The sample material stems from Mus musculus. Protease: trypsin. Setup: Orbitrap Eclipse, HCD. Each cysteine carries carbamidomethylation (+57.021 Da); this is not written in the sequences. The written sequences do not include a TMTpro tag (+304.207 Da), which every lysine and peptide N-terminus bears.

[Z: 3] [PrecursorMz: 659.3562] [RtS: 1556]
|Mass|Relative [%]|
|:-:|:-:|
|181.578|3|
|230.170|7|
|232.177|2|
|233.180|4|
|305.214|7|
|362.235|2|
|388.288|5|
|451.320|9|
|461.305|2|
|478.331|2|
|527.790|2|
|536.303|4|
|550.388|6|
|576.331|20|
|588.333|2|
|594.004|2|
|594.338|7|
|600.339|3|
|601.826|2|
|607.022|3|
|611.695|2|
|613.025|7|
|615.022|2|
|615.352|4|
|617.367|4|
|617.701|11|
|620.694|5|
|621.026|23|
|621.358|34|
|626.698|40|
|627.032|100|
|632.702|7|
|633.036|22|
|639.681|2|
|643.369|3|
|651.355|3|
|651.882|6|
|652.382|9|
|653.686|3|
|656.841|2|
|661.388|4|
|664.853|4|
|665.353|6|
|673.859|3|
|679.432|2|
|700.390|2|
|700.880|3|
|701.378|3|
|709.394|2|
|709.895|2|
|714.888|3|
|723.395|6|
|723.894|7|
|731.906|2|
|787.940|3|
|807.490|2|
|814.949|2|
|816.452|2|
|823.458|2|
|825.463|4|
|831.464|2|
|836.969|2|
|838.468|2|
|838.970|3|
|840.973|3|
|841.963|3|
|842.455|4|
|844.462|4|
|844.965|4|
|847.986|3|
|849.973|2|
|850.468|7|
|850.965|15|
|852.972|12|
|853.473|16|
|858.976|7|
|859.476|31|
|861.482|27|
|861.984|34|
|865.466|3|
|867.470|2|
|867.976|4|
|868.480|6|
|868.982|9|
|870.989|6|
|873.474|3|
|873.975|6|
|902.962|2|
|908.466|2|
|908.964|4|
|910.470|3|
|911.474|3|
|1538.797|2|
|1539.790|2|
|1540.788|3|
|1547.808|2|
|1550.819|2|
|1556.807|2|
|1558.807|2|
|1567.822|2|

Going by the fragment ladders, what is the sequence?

Charge 3+ and m/z 659.3562 put the neutral mass of the precursor at 1975.047 Da.

y ladder as read from the C-terminus, with water plus a proton (19.018) as the base:
y1 451.320: +432.302 = K(+304.21)
y2 550.388: +99.068 = V
y3 679.432: +129.044 = E
y4 807.490: +128.058 = Q
From the final y ion to the full peptide (MH+): 1168.56 = an open gap

From the N-terminus, the b series, with one proton (1.007) as its origin:
b1 362.235: +361.228 = G with the terminal +304.21
b2 461.305: +99.070 = V
b3 576.331: +115.026 = D

Given the precursor mass, the b ion at 576.331 and the y ion at 807.490 break bonds that are 593.24 apart: an open gap

Partial sequence: GVD<gap 593.24>QEVK.

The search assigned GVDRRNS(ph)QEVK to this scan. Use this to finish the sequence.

RRNS(ph) weighs 593.244, for the gap of 593.24.
Whole peptide: calculated 1975.050 Da, measured 1975.047.

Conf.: very strong, 99%
Fragment ions:
- 305.21: tag ion
- 362.24: b1
- 451.32: y1
- 461.31: b2
- 536.30: b7-98(2+)
- 550.39: y2
- 576.33: b3
- 626.70: prec-98(3+)
- 651.88: y8-98(2+)
- 652.38: y8-98(2+)+i
- 653.69: prec-17(3+)
- 664.85: b9-98(2+)
- 665.35: b9-98(2+)+i
- 679.43: y3
- 709.39: y9-98(2+)
- 709.90: y9-98(2+)+i
- 807.49: y4